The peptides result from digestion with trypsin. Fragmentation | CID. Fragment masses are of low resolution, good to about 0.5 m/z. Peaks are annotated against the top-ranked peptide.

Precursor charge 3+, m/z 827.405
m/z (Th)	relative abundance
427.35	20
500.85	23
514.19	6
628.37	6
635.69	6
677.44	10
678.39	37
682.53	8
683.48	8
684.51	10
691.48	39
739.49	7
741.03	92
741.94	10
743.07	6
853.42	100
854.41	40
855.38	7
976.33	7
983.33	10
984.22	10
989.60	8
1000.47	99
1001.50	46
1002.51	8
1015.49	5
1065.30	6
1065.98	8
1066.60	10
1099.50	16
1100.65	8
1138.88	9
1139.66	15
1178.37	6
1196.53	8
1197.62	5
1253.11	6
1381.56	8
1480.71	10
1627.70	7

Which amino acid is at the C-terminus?
Lysine, symbol K.

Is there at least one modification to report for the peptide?
No, nothing to report.

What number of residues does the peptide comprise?
A total of 21 residues.

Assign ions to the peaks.
y(7)++ at 427.35; y(8)++ at 500.85; y(4)+ at 514.19; y(5)+ at 628.37; b(12)-H2O++ at 682.53; b(12)++ at 691.48; y(6)-NH3+ at 739.49; b(13)++ at 741.03; y(7)+ at 853.42; y(7)+ 13C at 854.41; b(8)+ at 976.33; b(17)++ at 984.22; y(8)+ at 1000.47; y(8)+ 13C at 1001.50; b(9)-H2O+ at 1015.49; b(18)++ at 1065.98; y(9)+ at 1099.50; y(9)+ 13C at 1100.65; b(19)++ at 1138.88; b(10)+ at 1196.53; b(10)+ 13C at 1197.62; b(12)+ at 1381.56; b(13)+ at 1480.71; b(14)+ at 1627.70

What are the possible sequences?
ENVIHGYYGYGQVFPKNYFGK (very high)

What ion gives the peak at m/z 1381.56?
m/z 1381.56: b(12)+, the first 12 residues (ENVIHGYYGYGQ), charge 1+.

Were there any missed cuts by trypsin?
Missed cleavages: 1; C-terminal to K16.